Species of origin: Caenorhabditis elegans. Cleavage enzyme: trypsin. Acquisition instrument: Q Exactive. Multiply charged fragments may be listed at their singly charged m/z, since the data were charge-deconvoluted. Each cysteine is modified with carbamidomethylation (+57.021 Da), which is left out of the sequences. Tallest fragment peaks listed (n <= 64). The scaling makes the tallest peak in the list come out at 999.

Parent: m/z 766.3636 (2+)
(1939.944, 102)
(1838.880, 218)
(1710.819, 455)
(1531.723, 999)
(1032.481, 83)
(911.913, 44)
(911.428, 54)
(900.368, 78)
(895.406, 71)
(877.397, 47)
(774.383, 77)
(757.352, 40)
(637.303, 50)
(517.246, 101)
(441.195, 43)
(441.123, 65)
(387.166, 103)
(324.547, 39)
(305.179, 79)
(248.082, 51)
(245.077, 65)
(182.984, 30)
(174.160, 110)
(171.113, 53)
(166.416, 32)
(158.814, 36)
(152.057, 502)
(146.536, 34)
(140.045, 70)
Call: [-17.0265]-QQFIHNFEAESAK
Match probability: 90%
Also possible: -
Formula: C69H98N18O22
Calculated mass: 1530.7103 Da
Explained intensity: 12%
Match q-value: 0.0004
Protein: TFIIS central domain-containing protein (CELE_F59E12.9, O01900)
Residues: 527-539
Protein's organism: Caenorhabditis elegans
Annotation: {"387.166": "b3", "305.179": "y3", "895.406": "y8", "637.303": "b5", "877.397": "y8-H2O", "441.195": "b7-NH3^2", "757.352": "prec-H2O^2"}